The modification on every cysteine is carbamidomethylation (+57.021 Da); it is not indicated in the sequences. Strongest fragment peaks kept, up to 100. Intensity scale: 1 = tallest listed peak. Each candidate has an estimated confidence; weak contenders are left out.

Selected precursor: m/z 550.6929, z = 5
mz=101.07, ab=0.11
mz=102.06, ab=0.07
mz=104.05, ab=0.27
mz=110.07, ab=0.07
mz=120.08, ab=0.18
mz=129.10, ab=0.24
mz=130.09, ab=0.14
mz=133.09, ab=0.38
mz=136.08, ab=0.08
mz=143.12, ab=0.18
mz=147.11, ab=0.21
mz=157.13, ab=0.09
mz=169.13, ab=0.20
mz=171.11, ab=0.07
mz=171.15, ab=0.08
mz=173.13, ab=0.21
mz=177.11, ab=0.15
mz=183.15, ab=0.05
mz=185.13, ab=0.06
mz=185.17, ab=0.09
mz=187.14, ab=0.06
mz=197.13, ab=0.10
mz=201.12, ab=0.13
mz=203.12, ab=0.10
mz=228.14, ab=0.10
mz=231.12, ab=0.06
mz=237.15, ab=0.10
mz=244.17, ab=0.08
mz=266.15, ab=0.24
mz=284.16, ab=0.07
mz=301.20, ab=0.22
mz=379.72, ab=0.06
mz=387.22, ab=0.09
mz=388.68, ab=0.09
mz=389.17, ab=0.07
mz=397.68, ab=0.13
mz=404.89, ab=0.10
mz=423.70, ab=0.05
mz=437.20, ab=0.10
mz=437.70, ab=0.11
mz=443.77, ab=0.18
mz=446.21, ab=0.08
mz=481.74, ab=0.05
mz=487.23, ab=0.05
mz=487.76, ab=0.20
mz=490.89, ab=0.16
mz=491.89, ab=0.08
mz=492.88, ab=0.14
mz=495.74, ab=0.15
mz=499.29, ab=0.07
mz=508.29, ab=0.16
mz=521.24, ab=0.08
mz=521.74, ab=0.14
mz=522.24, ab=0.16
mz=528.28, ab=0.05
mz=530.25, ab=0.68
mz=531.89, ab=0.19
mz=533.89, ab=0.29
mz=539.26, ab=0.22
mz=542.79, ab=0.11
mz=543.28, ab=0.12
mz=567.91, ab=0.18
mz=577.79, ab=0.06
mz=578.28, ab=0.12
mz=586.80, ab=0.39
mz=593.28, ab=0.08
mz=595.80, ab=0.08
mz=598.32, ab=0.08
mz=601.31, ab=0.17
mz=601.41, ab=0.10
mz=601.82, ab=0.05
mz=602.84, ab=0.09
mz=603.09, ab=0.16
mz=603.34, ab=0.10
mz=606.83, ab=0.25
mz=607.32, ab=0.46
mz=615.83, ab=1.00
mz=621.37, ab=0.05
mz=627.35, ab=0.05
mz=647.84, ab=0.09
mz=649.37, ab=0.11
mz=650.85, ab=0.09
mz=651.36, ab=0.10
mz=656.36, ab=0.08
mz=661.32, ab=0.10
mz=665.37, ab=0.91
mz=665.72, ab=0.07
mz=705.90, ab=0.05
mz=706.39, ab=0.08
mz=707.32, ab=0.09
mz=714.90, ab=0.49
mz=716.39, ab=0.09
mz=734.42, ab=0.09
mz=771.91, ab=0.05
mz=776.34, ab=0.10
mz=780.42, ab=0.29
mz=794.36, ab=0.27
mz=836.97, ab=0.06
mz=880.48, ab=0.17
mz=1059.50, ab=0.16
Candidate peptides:
* NGNHVANSPVSIMVVQSEIGDARRAK (0.99)
PTMs: none
Elemental formula: C114H193N39O38S
Calculated monoisotopic mass: 2748.4089 Da
From protein: Filamin-B (FLNB, O75369)
Residues: 1981-2006
Residues whose order the peaks leave open: N1-V5, Q16-S17, G20-D21, A22-A25
Assignments:
147.11  y1
301.20  y5++
387.22  y7++
443.77  y8++
508.29  y9++
615.83  y11++
665.37  y12++
714.90  y13++
780.42  y14++
836.97  y15++
880.48  y16++
522.24  b5
593.28  b6
707.32  b7
794.36  b8
397.68  b8++
446.21  b9++
495.74  b10++
539.26  b11++
595.80  b12++
661.32  b13++
129.10  y1-H2O
130.09  y1-NH3
201.12  y2-NH3
499.29  y9-H2O++
542.79  y10-H2O++
543.28  y10-NH3++
606.83  y11-H2O++
607.32  y11-NH3++
656.36  y12-H2O++
705.90  y13-H2O++
706.39  y13-NH3++
771.91  y14-NH3++
776.34  b8-H2O
388.68  b8-H2O++
389.17  b8-NH3++
437.20  b9-H2O++
437.70  b9-NH3++
487.23  b10-NH3++
1059.50  b11-H2O
530.25  b11-H2O++
586.80  b12-H2O++
143.12  VA-CO internal
169.13  PV-CO internal
171.11  VA internal
197.13  PV internal
203.12  MV-CO internal
228.14  VQ internal
231.12  MV internal
266.15  SPV-H2O internal
284.16  SPV internal
528.28  PVSIM internal
627.35  PVSIMV internal
101.07  Imm-Q
102.06  Imm-E
104.05  Imm-M
110.07  Imm-H

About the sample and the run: The sample was prepared from Homo sapiens. Conditions of this sample: material: colorectal tissue, microdissected cells (FFPE); clinical group: cancer. Proteins were cut into peptides with trypsin. Note that fragmentation was by HCD.